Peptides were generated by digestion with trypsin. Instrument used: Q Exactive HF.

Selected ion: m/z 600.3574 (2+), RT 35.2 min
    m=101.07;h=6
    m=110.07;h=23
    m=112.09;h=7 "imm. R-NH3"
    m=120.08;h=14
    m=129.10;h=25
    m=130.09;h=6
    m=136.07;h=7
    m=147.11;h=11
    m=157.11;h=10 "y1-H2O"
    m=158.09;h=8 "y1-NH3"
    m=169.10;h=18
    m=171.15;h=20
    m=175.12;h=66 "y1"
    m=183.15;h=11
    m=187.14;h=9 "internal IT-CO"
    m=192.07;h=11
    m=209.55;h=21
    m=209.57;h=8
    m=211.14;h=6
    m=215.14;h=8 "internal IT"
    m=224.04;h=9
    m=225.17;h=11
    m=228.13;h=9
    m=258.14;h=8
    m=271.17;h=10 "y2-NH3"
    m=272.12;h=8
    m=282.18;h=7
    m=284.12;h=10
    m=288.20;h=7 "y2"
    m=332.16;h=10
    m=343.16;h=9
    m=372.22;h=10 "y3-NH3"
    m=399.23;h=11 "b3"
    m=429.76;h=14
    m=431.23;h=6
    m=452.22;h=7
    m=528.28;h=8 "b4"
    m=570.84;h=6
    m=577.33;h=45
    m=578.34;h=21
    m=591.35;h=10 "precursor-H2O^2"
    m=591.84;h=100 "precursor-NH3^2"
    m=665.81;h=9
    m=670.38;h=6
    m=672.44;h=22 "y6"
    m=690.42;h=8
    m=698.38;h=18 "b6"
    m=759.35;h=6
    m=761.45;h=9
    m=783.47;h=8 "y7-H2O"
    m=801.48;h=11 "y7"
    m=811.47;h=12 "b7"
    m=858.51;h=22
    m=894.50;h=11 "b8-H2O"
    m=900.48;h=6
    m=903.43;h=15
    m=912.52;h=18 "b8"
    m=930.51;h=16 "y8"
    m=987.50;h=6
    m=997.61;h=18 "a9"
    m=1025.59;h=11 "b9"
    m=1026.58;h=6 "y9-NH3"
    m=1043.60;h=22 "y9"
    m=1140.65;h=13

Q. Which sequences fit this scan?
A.
1. RLEEGLITLR (firm, 99%)

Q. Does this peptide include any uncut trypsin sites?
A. 1 left uncut: after R1.

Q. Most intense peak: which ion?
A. The signal at m/z 591.84 corresponds to precursor-NH3^2, namely the whole peptide after loss of ammonia.

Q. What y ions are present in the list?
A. y1, y2, y6, y7, y8 and y9.

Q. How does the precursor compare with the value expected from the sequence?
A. With a calculated m/z of 600.3590, the error comes to -2.6 ppm.